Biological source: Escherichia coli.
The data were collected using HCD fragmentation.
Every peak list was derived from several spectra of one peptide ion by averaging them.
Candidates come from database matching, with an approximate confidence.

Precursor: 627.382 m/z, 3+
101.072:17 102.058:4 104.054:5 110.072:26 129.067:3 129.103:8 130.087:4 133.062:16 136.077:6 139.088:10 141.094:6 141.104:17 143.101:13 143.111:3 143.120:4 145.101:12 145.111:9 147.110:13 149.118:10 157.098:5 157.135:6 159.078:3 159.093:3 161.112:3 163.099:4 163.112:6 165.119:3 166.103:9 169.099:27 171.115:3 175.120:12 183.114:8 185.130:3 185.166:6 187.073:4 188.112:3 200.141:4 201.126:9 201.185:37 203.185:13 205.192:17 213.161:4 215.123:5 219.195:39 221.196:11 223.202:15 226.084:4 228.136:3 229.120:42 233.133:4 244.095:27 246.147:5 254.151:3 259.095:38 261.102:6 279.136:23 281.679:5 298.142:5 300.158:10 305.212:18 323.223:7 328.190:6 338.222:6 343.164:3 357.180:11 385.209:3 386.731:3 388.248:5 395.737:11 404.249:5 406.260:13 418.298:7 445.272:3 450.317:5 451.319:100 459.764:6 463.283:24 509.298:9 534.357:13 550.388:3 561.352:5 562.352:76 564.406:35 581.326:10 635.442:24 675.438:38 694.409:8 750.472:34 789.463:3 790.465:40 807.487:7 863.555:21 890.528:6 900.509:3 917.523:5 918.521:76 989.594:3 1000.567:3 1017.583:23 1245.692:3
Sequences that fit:
* [iTRAQ8plex]-TGVLDQVLDALK[iTRAQ8plex]: very high
Calculated mass: 1879.1240 Da; Intensity explained: 56%; Bonds covered: 11 of 11; Organism: Escherichia coli; Order not fixed by the main ion series: none
What each peak is: 451.319 y1 +K[iTRAQ8plex], 564.406 y2 +L, 635.442 y3 +A, 750.472 y4 +D, 863.555 y5 +L, 406.260 b1 +[iTRAQ8plex]-T, 463.283 b2 +G, 562.352 b3 +V, 675.438 b4 +L, 790.465 b5 +D, 918.521 b6 +Q, 1017.583 b7 +V, 1245.692 b9 +LD, 445.272 b2-H2O, 900.509 b6-H2O, 1000.567 b7-NH3, 534.357 a3, 890.528 a6, 989.594 a7, 129.103 int GV-CO, 157.098 int GV, 157.135 int AL-CO, 159.078 int DA-CO, 185.130 int AL, 185.166 int VL-CO, 187.073 int DA, 200.141 int QV-CO, 201.126 int LD-CO, 213.161 int VL, 228.136 int QV, 229.120 int LD, 244.095 int DQ, 300.158 int LDA, 328.190 int VLD, 343.164 int DQV, 357.180 int LDQ, 385.209 int GVLD, 101.072 immonium Q, 305.212 whole tag